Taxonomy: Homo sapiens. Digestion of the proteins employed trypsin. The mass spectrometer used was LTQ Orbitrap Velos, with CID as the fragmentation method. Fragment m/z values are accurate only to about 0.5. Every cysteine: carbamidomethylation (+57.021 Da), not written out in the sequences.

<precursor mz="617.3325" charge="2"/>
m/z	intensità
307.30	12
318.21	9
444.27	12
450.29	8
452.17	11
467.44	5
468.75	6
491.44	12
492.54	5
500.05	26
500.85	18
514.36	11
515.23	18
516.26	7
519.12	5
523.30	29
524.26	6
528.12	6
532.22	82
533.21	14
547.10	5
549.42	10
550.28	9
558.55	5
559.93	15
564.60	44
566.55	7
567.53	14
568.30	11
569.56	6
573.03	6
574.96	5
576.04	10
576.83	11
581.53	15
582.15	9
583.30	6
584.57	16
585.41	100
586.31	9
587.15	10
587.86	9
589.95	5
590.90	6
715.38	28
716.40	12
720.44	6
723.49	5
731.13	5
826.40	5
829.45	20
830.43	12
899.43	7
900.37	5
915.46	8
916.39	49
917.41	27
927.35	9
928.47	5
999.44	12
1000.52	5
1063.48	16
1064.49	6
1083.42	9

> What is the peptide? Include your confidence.
AVM[Oxidation]SNLSAHGVK[Label:2H(4)]
Est. probability: 99%

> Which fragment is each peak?
- 307.30: y3+
- 318.21: b3+
- 444.27: y4+
- 515.23: y5+
- 516.26: y5+ isotope
- 519.12: b5+
- 532.22: y10++
- 715.38: y7+
- 716.40: y7+ isotope
- 829.45: y8+
- 830.43: y8+ isotope
- 916.39: y9+
- 917.41: y9+ isotope
- 927.35: b9+
- 928.47: b9+ isotope
- 1063.48: y10+
- 1064.49: y10+ isotope
- 1083.42: b11+